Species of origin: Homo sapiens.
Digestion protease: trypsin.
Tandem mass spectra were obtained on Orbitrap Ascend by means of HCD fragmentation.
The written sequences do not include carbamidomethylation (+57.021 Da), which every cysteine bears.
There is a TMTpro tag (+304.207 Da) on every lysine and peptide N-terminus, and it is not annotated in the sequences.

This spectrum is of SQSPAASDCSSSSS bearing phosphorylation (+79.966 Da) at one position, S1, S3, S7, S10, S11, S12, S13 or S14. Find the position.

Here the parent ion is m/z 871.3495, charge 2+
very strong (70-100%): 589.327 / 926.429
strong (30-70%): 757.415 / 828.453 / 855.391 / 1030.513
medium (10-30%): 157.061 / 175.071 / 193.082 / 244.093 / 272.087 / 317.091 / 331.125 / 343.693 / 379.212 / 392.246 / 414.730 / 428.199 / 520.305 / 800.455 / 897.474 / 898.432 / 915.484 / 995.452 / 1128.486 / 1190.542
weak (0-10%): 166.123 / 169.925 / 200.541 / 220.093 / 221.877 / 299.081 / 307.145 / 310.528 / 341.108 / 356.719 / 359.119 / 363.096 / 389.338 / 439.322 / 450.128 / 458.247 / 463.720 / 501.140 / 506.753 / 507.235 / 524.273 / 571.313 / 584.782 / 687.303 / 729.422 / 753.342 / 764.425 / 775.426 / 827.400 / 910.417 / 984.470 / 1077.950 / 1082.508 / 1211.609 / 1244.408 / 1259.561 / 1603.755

Looking at b(1) at 392.246 and b(2) at 520.305, the match is with S3, not with S1. Ion evidence (b(3) at 687.303, b(5) at 855.391 and b(6) at 926.429) fits S3, not S7. Fits S3, not S10: b(5) at 855.391, b(6) at 926.429 and b(8) at 1128.486. S3 carries the modification: SQS[Phospho]PAASDCSSSSS.

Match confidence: near certain
Fragment assignments:
y(2)-H2O: 175.071
y(2): 193.082
SDC internal: 363.096
b(1): 392.246
SDCS internal: 450.128
b(2): 520.305
b(3)-H3PO4: 589.327
b(3): 687.303
b(5)-H3PO4: 757.415
a(5): 827.400
b(6)-H3PO4: 828.453
b(5): 855.391
a(6): 898.432
b(7)-H3PO4: 915.484
b(6): 926.429
b(7)-H2O: 995.452
b(8)-H3PO4: 1030.513
b(8): 1128.486
b(9)-H3PO4: 1190.542